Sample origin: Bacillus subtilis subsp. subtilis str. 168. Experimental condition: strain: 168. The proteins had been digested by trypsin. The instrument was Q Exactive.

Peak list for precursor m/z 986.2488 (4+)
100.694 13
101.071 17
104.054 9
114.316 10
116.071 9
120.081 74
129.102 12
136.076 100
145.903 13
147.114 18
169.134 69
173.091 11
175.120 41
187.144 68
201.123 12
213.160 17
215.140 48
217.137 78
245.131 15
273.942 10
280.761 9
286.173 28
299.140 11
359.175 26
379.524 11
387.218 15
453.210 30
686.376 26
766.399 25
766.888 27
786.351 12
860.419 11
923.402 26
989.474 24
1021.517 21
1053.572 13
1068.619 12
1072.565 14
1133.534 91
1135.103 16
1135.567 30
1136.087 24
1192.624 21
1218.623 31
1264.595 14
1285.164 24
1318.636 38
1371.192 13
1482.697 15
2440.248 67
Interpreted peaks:
101.071: immonium Q
104.054: immonium M
120.081: immonium F
136.076: immonium Y
175.120: y_1
187.144: IT-CO internal
213.160: VL internal
215.140: IT internal
217.137: a_2
245.131: b_2
359.175: b_3
453.210: y_3
766.399: b_14^2
786.351: y_6
923.402: y_7
1133.534: y_9
1218.623: b_11
1318.636: y_11
Proposed peptide: LMNAGIRPHNNVVDITNFVLLEYGQPLHAFDYDR (90%)
Elemental formula: C178H269N49O51S
Precursor mass error: -0.6 ppm
Source protein: Phenylalanine--tRNA ligase beta subunit (pheT, P17922)
Position in protein: 246-279
Organism: Bacillus subtilis